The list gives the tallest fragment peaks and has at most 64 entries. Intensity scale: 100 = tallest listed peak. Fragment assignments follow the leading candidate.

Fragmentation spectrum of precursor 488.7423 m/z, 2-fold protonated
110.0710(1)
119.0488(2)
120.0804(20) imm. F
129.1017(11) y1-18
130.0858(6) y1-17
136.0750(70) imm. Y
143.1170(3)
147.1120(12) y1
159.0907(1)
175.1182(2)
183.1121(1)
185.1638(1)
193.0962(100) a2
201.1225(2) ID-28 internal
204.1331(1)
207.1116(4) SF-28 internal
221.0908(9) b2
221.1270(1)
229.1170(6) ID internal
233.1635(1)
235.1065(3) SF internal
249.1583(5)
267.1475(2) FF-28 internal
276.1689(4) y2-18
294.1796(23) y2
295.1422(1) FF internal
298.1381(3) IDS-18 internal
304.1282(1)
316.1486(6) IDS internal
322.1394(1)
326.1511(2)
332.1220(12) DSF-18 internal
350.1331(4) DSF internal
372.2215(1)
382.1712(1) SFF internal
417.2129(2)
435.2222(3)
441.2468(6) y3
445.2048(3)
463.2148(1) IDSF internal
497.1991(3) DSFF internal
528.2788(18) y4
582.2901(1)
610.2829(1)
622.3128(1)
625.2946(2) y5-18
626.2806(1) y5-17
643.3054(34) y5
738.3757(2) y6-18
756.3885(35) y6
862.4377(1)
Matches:
1) GYIDSFFK (confidence 0.99)
Modifications: none
Elemental formula: C48H65N9O13
Monoisotopic mass: 975.4702 Da
Precursor error: -0.1 ppm
Cleavages seen: 6 of 7
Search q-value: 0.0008
Protein match: NAD(P)H-quinone oxidoreductase subunit 5, chloroplastic (ndhF, P56752)
Position in protein: 665-672
Precursor neutral mass: 975.470 Da
Order not shown by the fragments: G1-Y2

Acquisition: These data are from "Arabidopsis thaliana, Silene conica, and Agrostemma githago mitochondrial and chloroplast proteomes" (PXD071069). Experimental condition: organism: Arabidopsis thaliana; strain: Col-0; material: purified chloroplasts from rosette leaves; time: about 9 weeks after sowing; medium: potting mix, short day (10 h light); extract: PreOmics iST lysis, S-trap tryptic digest. Cleaved with trypsin. Run on Q Exactive HF, fragmented with HCD.